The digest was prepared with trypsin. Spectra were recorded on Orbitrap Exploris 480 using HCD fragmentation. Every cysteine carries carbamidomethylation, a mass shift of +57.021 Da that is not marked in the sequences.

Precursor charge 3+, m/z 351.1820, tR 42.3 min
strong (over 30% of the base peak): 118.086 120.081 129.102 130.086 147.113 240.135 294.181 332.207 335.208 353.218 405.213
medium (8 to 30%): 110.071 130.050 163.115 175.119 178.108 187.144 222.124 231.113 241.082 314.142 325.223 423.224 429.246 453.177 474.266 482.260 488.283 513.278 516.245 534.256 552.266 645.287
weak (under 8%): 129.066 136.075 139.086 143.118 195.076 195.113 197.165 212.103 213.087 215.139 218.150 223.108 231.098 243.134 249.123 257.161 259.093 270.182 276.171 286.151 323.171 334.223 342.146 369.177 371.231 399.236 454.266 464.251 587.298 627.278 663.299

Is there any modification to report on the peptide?
No, there is none to report.

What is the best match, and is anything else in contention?
EKLEEEFK
Estimated confidence: 0.99
Runners-up: none in contention

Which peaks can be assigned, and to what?
F immonium = 120.081, y1-H2O = 129.102, y1-NH3 = 130.086, y1 = 147.113, b2-H2O = 240.135, y2-H2O = 276.171, y2 = 294.181, b3-H2O = 353.218, b3 = 371.231, y3-H2O = 405.213, y3 = 423.224, b4-H2O = 482.260, y4-H2O = 534.256, y4 = 552.266, y5-H2O = 663.299

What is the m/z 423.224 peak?
You are looking at y3 at m/z 423.224, which corresponds to the last 3 residues (EFK), charge 1+.

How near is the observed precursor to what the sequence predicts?
We calculate m/z 351.1817, so the error is +0.8 ppm.

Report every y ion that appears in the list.
y1, y2, y3 and y4.

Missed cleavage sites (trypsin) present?
Number missed: 1, directly after K2.